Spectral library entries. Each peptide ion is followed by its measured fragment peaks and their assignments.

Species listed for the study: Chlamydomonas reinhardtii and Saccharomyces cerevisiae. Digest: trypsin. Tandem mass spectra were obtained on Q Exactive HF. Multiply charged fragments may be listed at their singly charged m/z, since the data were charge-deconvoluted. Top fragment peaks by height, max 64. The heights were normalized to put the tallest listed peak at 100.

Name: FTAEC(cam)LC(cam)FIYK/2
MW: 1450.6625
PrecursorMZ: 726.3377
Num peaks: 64
101.071 5
102.055 5 immonium E
110.071 5
118.999 7
120.081 100 immonium F
129.102 30 y1-H2O
130.086 15 y1-NH3
133.043 12 immonium C(cam)
134.993 15
136.076 26 immonium Y
145.097 9 internal-TA-CO
147.113 36 y1
155.082 6 internal-TA-H2O
169.134 7
173.092 21 internal-TA
173.130 7
175.119 16
176.107 57
178.052 12
185.166 7
186.092 6
197.130 8
200.141 6
201.087 13 internal-AE
201.122 9
210.025 15
215.140 5
217.082 5
219.151 13
221.129 54 a2
231.113 50 b2-H2O
249.123 24 b2
270.107 6
274.123 9 internal-C(cam)L
289.097 6
302.151 30 b3-H2O
308.106 8 internal-C(cam)F
310.176 36 y2
343.235 15
361.118 7 internal-AEC(cam)
421.192 22 internal-LC(cam)F
423.260 10 y3
434.154 10 internal-C(cam)LC(cam)
485.281 7
490.215 9
516.260 5
539.333 12
570.330 16 y4
581.222 8 internal-C(cam)LC(cam)F
583.390 8
641.331 8
686.360 7
719.373 8
730.358 35 y5
776.402 9
833.453 5
843.443 8 y6
844.448 17
1003.471 5 y7
1004.478 38
1110.595 23
1133.521 29
1204.560 38
1305.621 7
Assignment confidence: high

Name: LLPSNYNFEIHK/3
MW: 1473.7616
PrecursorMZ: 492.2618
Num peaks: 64
103.022 14
103.039 10
105.066 16
110.072 30 immonium H
113.060 12
115.087 11
118.999 24
120.081 41 immonium F
129.102 31 y1-H2O
130.087 9 y1-NH3
131.070 12
133.086 15
134.994 25
136.076 26 immonium Y
143.082 9
147.113 21 y1
153.004 8
157.098 13
160.044 9
173.129 13
175.120 23
178.053 27
185.093 14
185.165 27
186.150 12
199.181 100 a2
208.131 31
209.140 9
210.026 21
213.161 8
227.176 24 b2
233.165 26
239.090 16
244.166 28
261.159 10
265.105 19
266.163 14 y2-H2O
277.107 31
281.126 8 internal-PSN-H2O
284.172 32 y2
299.136 18 internal-PSN
307.115 15
307.152 34
397.256 9 y3
434.204 10
447.256 8
462.198 10 internal-PSNY
488.284 18
520.276 31
526.298 10 y4
569.372 9
587.350 23
667.346 65
673.369 16 y5
700.432 16
748.435 11
770.453 42
780.430 9
787.410 11 y6
950.475 9 y7
983.562 16
1064.515 13 y8
1151.548 24 y9
1248.605 24 y10
Assignment confidence: high